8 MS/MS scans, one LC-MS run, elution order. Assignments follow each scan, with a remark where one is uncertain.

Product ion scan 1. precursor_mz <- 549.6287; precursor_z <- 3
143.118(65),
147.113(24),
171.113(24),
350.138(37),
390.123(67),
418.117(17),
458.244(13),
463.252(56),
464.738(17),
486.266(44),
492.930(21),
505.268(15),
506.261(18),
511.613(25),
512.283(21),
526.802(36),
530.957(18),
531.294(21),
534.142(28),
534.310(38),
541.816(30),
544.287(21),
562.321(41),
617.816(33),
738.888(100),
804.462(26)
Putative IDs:
1. AVKDTEAQK(+114.04)VSTQK (tentative, 60%)
2. AVK(+114.04)DTEAQKVSTQK (doubtful, 30%)
Too few site-determining ions to place the modification firmly.
Matched peaks, assuming the first:
143.118(65) a2,
147.113(24) y1,
171.113(24) b2,
350.138(37) ?,
390.123(67) ?,
418.117(17) ?,
458.244(13) y7-NH3^2,
463.252(56) y4,
464.738(17) ?,
486.266(44) ?,
492.930(21) y12^3,
505.268(15) ?,
506.261(18) ?,
511.613(25) ?,
512.283(21) ?,
526.802(36) ?,
530.957(18) ?,
531.294(21) ?,
534.142(28) ?,
534.310(38) ?,
541.816(30) ?,
544.287(21) ?,
562.321(41) y5,
617.816(33) ?,
738.888(100) y12^2,
804.462(26) y6

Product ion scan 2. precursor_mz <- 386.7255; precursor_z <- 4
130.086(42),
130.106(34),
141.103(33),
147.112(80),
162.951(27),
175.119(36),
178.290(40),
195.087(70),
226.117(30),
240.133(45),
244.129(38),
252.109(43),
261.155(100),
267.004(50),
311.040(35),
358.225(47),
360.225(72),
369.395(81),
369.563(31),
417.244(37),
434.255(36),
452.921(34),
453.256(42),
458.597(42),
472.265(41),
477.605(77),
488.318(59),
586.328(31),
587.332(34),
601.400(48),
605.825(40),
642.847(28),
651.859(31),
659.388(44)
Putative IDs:
1. IKENSEK(+114.04)IKVNK (fairly confident, 85%)
2. IK(+114.04)ENSEKIKVNK (doubtful, 5%)
Too few site-determining ions to place the modification firmly.
Matched peaks, assuming the first:
130.086(42) y1-NH3,
130.106(34) ?,
141.103(33) ?,
147.112(80) y1,
162.951(27) ?,
175.119(36) ?,
178.290(40) ?,
195.087(70) ?,
226.117(30) ?,
240.133(45) ?,
244.129(38) y2-NH3,
252.109(43) ?,
261.155(100) y2,
267.004(50) ?,
311.040(35) ?,
358.225(47) ?,
360.225(72) y3,
369.395(81) ?,
369.563(31) ?,
417.244(37) ?,
434.255(36) ?,
452.921(34) ?,
453.256(42) ?,
458.597(42) ?,
472.265(41) ?,
477.605(77) y11^3,
488.318(59) y4,
586.328(31) ?,
587.332(34) y9^2,
601.400(48) y5,
605.825(40) ?,
642.847(28) y10-H2O^2,
651.859(31) y10^2,
659.388(44) ?

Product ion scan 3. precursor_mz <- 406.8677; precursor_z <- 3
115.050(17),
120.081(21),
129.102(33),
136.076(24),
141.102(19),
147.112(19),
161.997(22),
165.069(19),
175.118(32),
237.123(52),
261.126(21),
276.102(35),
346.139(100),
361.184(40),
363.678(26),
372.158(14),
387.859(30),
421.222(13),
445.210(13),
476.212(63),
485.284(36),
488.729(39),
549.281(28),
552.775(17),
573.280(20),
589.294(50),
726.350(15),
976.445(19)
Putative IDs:
1. K(+114.04)SYHIDADR (confident, 99%)
Matched peaks:
115.050(17) ?,
120.081(21) ?,
129.102(33) ?,
136.076(24) immonium Y,
141.102(19) ?,
147.112(19) ?,
161.997(22) ?,
165.069(19) ?,
175.118(32) y1,
237.123(52) ?,
261.126(21) ?,
276.102(35) ?,
346.139(100) ?,
361.184(40) y3,
363.678(26) y6^2,
372.158(14) ?,
387.859(30) ?,
421.222(13) ?,
445.210(13) y7^2,
476.212(63) y4,
485.284(36) ?,
488.729(39) y8^2,
549.281(28) ?,
552.775(17) ?,
573.280(20) ?,
589.294(50) y5,
726.350(15) y6,
976.445(19) y8

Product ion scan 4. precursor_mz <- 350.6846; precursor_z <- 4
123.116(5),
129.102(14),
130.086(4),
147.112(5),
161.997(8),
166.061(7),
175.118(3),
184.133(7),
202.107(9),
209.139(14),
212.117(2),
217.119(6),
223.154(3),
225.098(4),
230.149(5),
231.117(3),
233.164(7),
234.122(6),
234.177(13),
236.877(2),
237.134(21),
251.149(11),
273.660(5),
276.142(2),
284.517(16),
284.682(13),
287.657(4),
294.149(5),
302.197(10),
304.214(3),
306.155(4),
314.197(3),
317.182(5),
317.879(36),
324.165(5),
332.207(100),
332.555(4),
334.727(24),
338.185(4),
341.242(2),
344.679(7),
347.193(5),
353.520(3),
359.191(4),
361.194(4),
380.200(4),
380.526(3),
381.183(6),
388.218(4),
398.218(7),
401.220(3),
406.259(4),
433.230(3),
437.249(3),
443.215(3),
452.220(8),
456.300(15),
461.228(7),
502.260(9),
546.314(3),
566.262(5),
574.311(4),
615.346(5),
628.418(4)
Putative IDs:
1. FIHVSHLNASM(+15.99)K (fairly confident, 90%)
Matched peaks:
123.116(5) ?,
129.102(14) y1-H2O,
130.086(4) y1-NH3,
147.112(5) y1,
161.997(8) ?,
166.061(7) ?,
175.118(3) ?,
184.133(7) ?,
202.107(9) ?,
209.139(14) ?,
212.117(2) ?,
217.119(6) ?,
223.154(3) ?,
225.098(4) ?,
230.149(5) y2-CH4SO,
231.117(3) ?,
233.164(7) a2,
234.122(6) ?,
234.177(13) ?,
236.877(2) ?,
237.134(21) ?,
251.149(11) ?,
273.660(5) ?,
276.142(2) ?,
284.517(16) ?,
284.682(13) ?,
287.657(4) ?,
294.149(5) y2,
302.197(10) ?,
304.214(3) ?,
306.155(4) ?,
314.197(3) ?,
317.182(5) y3-CH4SO,
317.879(36) ?,
324.165(5) ?,
332.207(100) ?,
332.555(4) ?,
334.727(24) ?,
338.185(4) ?,
341.242(2) ?,
344.679(7) ?,
347.193(5) ?,
353.520(3) ?,
359.191(4) ?,
361.194(4) b6^2,
380.200(4) ?,
380.526(3) y10^3,
381.183(6) y3,
388.218(4) y4-CH4SO,
398.218(7) b3,
401.220(3) ?,
406.259(4) ?,
433.230(3) ?,
437.249(3) ?,
443.215(3) y8-H2O^2,
452.220(8) y4,
456.300(15) ?,
461.228(7) ?,
502.260(9) y5-CH4SO,
546.314(3) ?,
566.262(5) y5,
574.311(4) ?,
615.346(5) y6-CH4SO,
628.418(4) ?

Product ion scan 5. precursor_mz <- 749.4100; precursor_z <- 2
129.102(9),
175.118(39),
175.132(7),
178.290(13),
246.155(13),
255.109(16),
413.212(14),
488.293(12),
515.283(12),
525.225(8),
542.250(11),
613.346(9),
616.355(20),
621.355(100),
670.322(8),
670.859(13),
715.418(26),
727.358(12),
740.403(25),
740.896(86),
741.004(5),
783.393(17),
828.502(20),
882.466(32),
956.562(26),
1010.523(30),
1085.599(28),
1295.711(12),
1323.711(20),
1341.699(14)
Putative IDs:
1. (+42.01)-VDREQLVQK(+114.04)AR (confident, 99%)
Matched peaks:
129.102(9) ?,
175.118(39) y1,
175.132(7) ?,
178.290(13) ?,
246.155(13) y2,
255.109(16) ?,
413.212(14) b3,
488.293(12) y3,
515.283(12) ?,
525.225(8) b4-NH3,
542.250(11) b4,
613.346(9) ?,
616.355(20) y4,
621.355(100) y9^2,
670.322(8) b5,
670.859(13) ?,
715.418(26) y5,
727.358(12) ?,
740.403(25) prec-H2O^2,
740.896(86) prec-NH3^2,
741.004(5) ?,
783.393(17) b6,
828.502(20) y6,
882.466(32) b7,
956.562(26) y7,
1010.523(30) b8,
1085.599(28) y8,
1295.711(12) a10,
1323.711(20) b10,
1341.699(14) ?

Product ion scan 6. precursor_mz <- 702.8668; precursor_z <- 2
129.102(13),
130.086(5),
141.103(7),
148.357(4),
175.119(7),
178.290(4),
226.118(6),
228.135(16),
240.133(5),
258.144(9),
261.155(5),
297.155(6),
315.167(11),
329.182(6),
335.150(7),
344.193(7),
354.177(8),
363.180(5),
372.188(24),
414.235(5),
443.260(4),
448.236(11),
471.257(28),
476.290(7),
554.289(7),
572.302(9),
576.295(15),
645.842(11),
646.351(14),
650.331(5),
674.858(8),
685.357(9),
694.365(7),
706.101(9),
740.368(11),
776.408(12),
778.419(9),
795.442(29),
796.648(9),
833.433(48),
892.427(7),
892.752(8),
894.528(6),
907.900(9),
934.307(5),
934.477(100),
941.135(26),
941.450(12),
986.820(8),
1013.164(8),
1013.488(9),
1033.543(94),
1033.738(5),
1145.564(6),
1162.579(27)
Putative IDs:
1. K(+114.04)EVTGSIQLC(+57.02)R (confident, 99%)
Matched peaks:
129.102(13) ?,
130.086(5) ?,
141.103(7) ?,
148.357(4) ?,
175.119(7) y1,
178.290(4) ?,
226.118(6) ?,
228.135(16) ?,
240.133(5) internal VTG-H2O,
258.144(9) internal VTG,
261.155(5) ?,
297.155(6) ?,
315.167(11) b5^2,
329.182(6) internal SIQ,
335.150(7) y2,
344.193(7) a2,
354.177(8) b2-H2O,
363.180(5) ?,
372.188(24) b2,
414.235(5) ?,
443.260(4) a3,
448.236(11) y3,
471.257(28) b3,
476.290(7) ?,
554.289(7) b4-H2O,
572.302(9) b4,
576.295(15) y4,
645.842(11) ?,
646.351(14) ?,
650.331(5) ?,
674.858(8) ?,
685.357(9) ?,
694.365(7) ?,
706.101(9) ?,
740.368(11) ?,
776.408(12) y6,
778.419(9) ?,
795.442(29) ?,
796.648(9) ?,
833.433(48) y7,
892.427(7) ?,
892.752(8) ?,
894.528(6) ?,
907.900(9) ?,
934.307(5) ?,
934.477(100) y8,
941.135(26) ?,
941.450(12) ?,
986.820(8) ?,
1013.164(8) ?,
1013.488(9) ?,
1033.543(94) y9,
1033.738(5) ?,
1145.564(6) y10-NH3,
1162.579(27) y10

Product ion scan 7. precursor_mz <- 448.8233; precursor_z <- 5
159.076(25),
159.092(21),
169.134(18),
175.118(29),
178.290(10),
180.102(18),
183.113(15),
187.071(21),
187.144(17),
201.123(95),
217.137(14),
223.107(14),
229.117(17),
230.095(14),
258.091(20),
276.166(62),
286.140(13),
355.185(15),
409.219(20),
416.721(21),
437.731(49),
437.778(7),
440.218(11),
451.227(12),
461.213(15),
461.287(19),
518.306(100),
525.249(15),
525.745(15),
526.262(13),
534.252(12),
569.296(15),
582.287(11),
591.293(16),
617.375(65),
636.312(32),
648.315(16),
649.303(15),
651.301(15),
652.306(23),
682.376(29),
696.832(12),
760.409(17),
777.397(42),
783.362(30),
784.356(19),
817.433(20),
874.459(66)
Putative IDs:
1. ADLGDWHKVNTEPC(+57.02)VK(+114.04)TR (fairly confident, 90%)
Matched peaks:
159.076(25) a2,
159.092(21) immonium W,
169.134(18) ?,
175.118(29) y1,
178.290(10) ?,
180.102(18) ?,
183.113(15) ?,
187.071(21) b2,
187.144(17) ?,
201.123(95) internal DL-CO,
217.137(14) ?,
223.107(14) ?,
229.117(17) internal DL,
230.095(14) internal PC(+57.02)-CO,
258.091(20) internal PC(+57.02),
276.166(62) y2,
286.140(13) internal DLG,
355.185(15) ?,
409.219(20) ?,
416.721(21) ?,
437.731(49) y6^2,
437.778(7) ?,
440.218(11) ?,
451.227(12) ?,
461.213(15) ?,
461.287(19) ?,
518.306(100) y3,
525.249(15) ?,
525.745(15) ?,
526.262(13) ?,
534.252(12) ?,
569.296(15) ?,
582.287(11) ?,
591.293(16) ?,
617.375(65) y4,
636.312(32) ?,
648.315(16) ?,
649.303(15) ?,
651.301(15) ?,
652.306(23) ?,
682.376(29) ?,
696.832(12) ?,
760.409(17) ?,
777.397(42) y5,
783.362(30) ?,
784.356(19) ?,
817.433(20) ?,
874.459(66) y6

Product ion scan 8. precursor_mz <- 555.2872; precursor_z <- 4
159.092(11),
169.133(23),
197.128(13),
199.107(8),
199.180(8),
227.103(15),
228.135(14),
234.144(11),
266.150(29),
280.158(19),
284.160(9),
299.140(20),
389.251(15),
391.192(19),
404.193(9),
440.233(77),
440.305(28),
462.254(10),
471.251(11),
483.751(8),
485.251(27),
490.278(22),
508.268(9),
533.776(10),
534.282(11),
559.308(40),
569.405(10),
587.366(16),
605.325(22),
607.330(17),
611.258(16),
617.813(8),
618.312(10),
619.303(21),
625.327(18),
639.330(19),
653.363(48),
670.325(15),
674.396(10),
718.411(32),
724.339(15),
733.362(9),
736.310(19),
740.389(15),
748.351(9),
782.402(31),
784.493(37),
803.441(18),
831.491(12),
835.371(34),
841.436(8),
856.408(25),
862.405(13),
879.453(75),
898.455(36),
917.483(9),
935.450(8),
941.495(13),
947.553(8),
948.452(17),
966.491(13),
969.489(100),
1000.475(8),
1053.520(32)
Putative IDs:
1. LWAHVYAGAPVSSPEYTK(+114.04)K (fairly confident, 95%)
Matched peaks:
159.092(11) immonium W,
169.133(23) internal PV-CO,
197.128(13) internal PV,
199.107(8) internal PE-CO,
199.180(8) ?,
227.103(15) internal PE,
228.135(14) ?,
234.144(11) ?,
266.150(29) internal PVS-H2O,
280.158(19) ?,
284.160(9) internal PVS,
299.140(20) ?,
389.251(15) y2,
391.192(19) ?,
404.193(9) ?,
440.233(77) y6^2,
440.305(28) ?,
462.254(10) ?,
471.251(11) ?,
483.751(8) y7^2,
485.251(27) b9^2,
490.278(22) ?,
508.268(9) b4,
533.776(10) b10^2,
534.282(11) b10^2 M+1,
559.308(40) ?,
569.405(10) ?,
587.366(16) ?,
605.325(22) ?,
607.330(17) b5,
611.258(16) ?,
617.813(8) ?,
618.312(10) ?,
619.303(21) ?,
625.327(18) y10^2,
639.330(19) ?,
653.363(48) y4,
670.325(15) ?,
674.396(10) ?,
718.411(32) ?,
724.339(15) ?,
733.362(9) ?,
736.310(19) ?,
740.389(15) ?,
748.351(9) ?,
782.402(31) y5,
784.493(37) ?,
803.441(18) ?,
831.491(12) ?,
835.371(34) ?,
841.436(8) b7,
856.408(25) ?,
862.405(13) ?,
879.453(75) y6,
898.455(36) b8,
917.483(9) ?,
935.450(8) ?,
941.495(13) a9,
947.553(8) ?,
948.452(17) ?,
966.491(13) y7,
969.489(100) b9,
1000.475(8) ?,
1053.520(32) y8
Probably mixed in: RIGIFSENEEVTDR, 3+, precursor 555.61. Ions: 391.192 = y3 | 587.366 = b5 | 619.303 = y5 | 674.396 = b6 | 748.351 = y6 | 803.441 = b7 | 917.483 = b8

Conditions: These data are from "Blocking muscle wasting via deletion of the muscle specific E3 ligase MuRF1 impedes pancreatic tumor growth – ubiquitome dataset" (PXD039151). The sample originates from Mus musculus. Tibialis anterior muscles pooled per group (3-6 mice), proteins extracted and trypsin digested, diGly (K-ε-GG) peptides enriched with the PTMScan Ubiquitin Remnant Motif kit, LC-MS/MS on Orbitrap Fusion Lumos. Sample conditions: material: tibialis anterior muscle (pooled); extract: diGly (K-ε-GG) ubiquitin remnant peptide enrichment. The protease used was trypsin. Instrument: Orbitrap Fusion Lumos (fragmentation by HCD).